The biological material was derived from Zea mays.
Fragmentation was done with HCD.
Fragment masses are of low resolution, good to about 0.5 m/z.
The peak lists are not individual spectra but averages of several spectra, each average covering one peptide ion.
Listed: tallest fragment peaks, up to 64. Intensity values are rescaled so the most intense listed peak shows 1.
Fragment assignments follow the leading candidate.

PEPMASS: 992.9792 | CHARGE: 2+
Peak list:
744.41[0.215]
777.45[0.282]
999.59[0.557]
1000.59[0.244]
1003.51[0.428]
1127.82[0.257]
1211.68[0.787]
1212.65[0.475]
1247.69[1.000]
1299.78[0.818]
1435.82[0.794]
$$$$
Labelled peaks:
y11: 1211.68
y11 M+1: 1212.65
y13: 1435.82
Best hit: DTFWHSSAHILGESLER (tentative, 60%) or something unlisted (tentative, 40%)